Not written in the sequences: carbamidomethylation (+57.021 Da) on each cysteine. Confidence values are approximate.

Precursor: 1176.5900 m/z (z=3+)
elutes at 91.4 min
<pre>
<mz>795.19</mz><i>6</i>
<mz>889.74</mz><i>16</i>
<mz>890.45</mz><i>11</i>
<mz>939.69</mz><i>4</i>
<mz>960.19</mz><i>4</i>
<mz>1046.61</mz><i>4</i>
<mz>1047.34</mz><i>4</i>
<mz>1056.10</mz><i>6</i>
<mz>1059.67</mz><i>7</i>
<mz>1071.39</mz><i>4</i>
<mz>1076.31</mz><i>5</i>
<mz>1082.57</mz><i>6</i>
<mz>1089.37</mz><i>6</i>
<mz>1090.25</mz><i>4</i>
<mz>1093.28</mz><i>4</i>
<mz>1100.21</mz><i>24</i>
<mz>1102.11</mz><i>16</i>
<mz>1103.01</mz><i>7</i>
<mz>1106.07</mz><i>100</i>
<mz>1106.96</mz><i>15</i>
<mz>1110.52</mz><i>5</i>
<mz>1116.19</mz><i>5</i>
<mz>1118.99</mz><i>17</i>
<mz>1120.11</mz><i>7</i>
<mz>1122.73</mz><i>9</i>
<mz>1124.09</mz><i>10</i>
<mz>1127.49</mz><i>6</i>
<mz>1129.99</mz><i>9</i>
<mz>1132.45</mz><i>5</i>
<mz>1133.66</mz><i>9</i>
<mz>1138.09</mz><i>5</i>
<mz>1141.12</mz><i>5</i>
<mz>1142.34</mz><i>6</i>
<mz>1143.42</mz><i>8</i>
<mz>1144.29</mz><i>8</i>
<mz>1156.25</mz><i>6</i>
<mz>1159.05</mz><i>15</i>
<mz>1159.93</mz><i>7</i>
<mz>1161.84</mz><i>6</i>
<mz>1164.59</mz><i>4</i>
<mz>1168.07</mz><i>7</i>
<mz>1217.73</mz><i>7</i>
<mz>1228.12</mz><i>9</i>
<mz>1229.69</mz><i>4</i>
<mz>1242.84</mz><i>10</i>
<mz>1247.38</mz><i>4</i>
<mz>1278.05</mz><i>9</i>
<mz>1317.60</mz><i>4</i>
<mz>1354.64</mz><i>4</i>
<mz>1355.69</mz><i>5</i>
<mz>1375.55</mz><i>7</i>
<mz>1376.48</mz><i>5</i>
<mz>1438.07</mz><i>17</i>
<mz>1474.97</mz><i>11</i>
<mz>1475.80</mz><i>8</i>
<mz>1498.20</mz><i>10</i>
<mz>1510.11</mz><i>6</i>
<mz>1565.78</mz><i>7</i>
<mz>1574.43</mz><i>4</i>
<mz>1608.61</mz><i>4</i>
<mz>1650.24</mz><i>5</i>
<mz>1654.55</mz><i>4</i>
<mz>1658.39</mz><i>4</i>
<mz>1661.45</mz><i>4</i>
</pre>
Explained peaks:
* 889.74 = y(16)²⁺
* 939.69 = y(17)²⁺
* 1133.66 = y(20)²⁺
* 1242.84 = y(22)²⁺
* 1278.05 = y(23)²⁺
* 1474.97 = y(26)²⁺
* 1574.43 = y(28)²⁺
* 1658.39 = y(30)²⁺
* 1106.07 = y(30)³⁺
Peptide candidates:
  VLPAQATEYAFAFIQVPQDDDAR[+10.0083]TDAVDSVVR[+10.0083], 0.90
Modified residues: a heavy SILAC label on R23 and a heavy SILAC label on R32
Molecular formula: C143[13C]12H239N33[15N]8O52
Mass error: -0.0 ppm
Protein: Staphylococcal nuclease domain-containing protein 1 (SND1, Q7KZF4)
Position in protein: 788-819
Species: Homo sapiens
Residues whose order the peaks leave open: V1-L2, P3-A4, Q5-A6, T7-Y9, F11-A12, F13-Q15, P17-R32

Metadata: The sample was prepared from Homo sapiens. Experimental condition: strain: HEK293; material: cells; genotype: stable BZW2 expression; extract: anti-FLAG immunoprecipitation. Enzyme: trypsin. Mass spectrometer: Orbitrap Fusion. Fragmentation method: CID. MS2 resolution: low (0.5 m/z tolerance).